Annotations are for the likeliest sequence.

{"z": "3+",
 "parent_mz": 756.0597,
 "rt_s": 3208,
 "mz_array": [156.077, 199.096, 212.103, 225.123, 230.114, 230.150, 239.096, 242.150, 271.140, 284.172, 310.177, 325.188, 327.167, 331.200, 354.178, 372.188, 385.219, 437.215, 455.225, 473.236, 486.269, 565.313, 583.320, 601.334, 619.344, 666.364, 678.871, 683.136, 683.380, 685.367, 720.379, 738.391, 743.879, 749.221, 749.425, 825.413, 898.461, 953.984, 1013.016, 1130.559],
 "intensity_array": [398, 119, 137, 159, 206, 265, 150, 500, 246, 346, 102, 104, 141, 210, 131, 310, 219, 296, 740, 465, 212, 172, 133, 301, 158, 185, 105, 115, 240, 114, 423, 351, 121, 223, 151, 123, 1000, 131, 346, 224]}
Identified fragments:
y2 +YK	310.18
y5 +PKM	666.36
y16++	898.46
y18++ +TQ	1013.02
b2 +IQ	242.15
y6-NH3	720.38
y17-NH3++	953.98
b2-NH3	225.12
b3-H2O	325.19
int TQP	327.17
int LRD	385.22
int QTQP	455.23
int TLRD	486.27
Hits:
1) IQTQPGYANTLRDAAPKMYK [60%]
2) another sequence or form [40%]

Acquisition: Sample species: Homo sapiens. Sample details: material: EBV-transformed B cell line, HLA-DQ peptidome. Protease: none. Fragment spectra were generated by HCD and measured on Q Exactive.